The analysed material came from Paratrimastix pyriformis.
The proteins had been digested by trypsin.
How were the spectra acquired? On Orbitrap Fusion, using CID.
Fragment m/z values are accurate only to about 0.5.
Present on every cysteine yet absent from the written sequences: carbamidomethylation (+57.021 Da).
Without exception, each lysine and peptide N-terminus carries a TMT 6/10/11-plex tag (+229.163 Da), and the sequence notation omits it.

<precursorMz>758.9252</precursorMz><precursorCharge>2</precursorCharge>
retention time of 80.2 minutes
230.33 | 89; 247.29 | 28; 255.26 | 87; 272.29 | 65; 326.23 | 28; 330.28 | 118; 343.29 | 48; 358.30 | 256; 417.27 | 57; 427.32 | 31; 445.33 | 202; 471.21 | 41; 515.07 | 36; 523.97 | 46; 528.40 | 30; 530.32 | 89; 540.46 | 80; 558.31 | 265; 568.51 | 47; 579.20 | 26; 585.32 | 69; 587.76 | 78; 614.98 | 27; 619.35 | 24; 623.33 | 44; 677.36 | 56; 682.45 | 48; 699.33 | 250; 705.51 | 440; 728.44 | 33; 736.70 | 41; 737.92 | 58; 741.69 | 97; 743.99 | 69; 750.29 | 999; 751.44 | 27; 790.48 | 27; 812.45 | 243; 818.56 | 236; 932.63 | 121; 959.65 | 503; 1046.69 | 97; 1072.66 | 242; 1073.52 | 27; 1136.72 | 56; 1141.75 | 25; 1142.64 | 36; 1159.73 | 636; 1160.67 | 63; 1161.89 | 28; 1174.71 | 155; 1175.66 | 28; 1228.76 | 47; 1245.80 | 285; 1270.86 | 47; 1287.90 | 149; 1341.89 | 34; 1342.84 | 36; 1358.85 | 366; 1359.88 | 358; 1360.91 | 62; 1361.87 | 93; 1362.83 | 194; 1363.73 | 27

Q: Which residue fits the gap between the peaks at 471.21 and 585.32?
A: The spacing of 114.11 matches asparagine (N), whose residue mass is 114.04.

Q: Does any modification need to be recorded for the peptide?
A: None.

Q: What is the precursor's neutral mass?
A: Evaluating 2 × (m/z − 1.00728) gives 1515.836 Da.

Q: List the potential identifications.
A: QSLFINNQAPR - 99%

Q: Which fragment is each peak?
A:
- prec-H2O^2+, 750.29
- y10, 1159.73
- y8, 959.65
- b4, 705.51
- b9, 1245.80
- b3, 558.31
- b1, 358.30
- y6, 699.33
- y7, 812.45
- y9, 1072.66
- b5, 818.56
- b2, 445.33
- b8, 1174.71
- b6, 932.63
- a1, 330.28
- b7, 1046.69
- a3, 530.32
- y2-NH3, 255.26
- b3-H2O, 540.46
- y5, 585.32
- y2, 272.29
- y10 isotope, 1160.67
- a2, 417.27
- y3, 343.29
- y6-NH3, 682.45
- b9-NH3, 1228.76
- y4, 471.21
- b10, 1342.84
- y10-NH3, 1142.64
- b2-H2O, 427.32
- b8 isotope, 1175.66
- y3-NH3, 326.23
- y9 isotope, 1073.52
- y10-H2O, 1141.75